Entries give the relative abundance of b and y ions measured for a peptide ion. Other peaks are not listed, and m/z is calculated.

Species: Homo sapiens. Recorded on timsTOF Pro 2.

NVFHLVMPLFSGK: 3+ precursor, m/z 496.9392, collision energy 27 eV
291.166	61	y3+
355.703	29	b6++
361.187	27	b3+
438.235	68	y4+
498.246	53	b4+
551.319	13	y5+
611.330	35	b5+
638.350	66	y11++
643.342	41	b11++
648.372	100	y6+
710.398	50	b6+
779.412	23	y7+
841.439	22	b7+
878.480	10	y8+
991.565	29	y9+

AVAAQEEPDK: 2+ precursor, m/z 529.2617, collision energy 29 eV
242.150	26	b3+
262.140	25	y2+
359.193	88	y3+
441.246	53	b5+
488.235	9	y4+
617.278	28	y5+
745.336	57	y6+
816.373	79	y7+
887.411	100	y8+
986.479	9	y9+

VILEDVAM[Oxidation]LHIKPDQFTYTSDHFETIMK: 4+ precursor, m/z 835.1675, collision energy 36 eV
213.160	27	b2+
278.153	49	y2+
326.244	12	b3+
453.231	100	y7++
492.285	29	y4+
570.313	13	b5+
621.328	29	y5+
669.382	57	b6+
686.316	74	y11++
768.396	30	y6+
874.403	38	y14++
1044.491	12	y17++
1107.514	25	y9+
1169.562	35	y19++
1226.104	86	y20++

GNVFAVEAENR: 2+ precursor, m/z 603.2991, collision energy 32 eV
271.140	73	b3+
289.162	13	y2+
418.204	44	y3+
418.208	17	b4+
489.242	32	y4+
489.246	32	b5+
588.314	5	b6+
618.284	71	y5+
717.353	70	y6+
717.357	68	b7+
788.390	100	y7+
788.394	87	b8+
917.436	10	b9+
935.458	87	y8+
1034.526	13	y9+